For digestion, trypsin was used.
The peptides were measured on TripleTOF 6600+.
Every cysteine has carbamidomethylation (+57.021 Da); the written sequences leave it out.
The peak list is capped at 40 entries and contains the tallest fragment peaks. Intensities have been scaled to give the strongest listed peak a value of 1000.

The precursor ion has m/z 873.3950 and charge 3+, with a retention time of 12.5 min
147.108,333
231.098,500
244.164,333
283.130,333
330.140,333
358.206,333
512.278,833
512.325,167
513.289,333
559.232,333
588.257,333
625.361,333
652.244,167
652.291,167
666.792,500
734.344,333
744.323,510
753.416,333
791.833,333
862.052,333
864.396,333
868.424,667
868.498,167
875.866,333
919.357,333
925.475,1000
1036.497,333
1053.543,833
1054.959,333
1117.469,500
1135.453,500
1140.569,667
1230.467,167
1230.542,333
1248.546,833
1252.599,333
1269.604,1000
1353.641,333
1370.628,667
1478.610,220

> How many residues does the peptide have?
Residue count: 25.

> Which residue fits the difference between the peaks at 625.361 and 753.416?
A residue mass of 128.059, that of glutamine (Q), matches the observed gap of 128.055.

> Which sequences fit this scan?
SDGKAEEDSESLTESQGDQLGPNPK, probability 0.99

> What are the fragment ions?
231.098 int(TE) | 244.164 y_2 | 358.206 y_3 | 512.278 y_5 | 588.257 b_6 | 625.361 y_6 | 753.416 y_7 | 875.866 b_17++ | 919.357 b_9 | 925.475 y_9 | 1036.497 y_10-NH3 | 1053.543 y_10 | 1135.453 b_11 | 1140.569 y_11 | 1248.546 b_12 | 1252.599 y_12-NH3 | 1269.604 y_12 | 1353.641 y_13-NH3 | 1370.628 y_13 | 1478.610 b_14

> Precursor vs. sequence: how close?
The calculated value is m/z 873.3949, and the resulting error is +0.2 ppm.

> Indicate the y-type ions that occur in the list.
y2, y3, y5, y6, y7, y9, y10, y11, y12 and y13.

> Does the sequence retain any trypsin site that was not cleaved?
Missed cleavage count: 1; located after K4.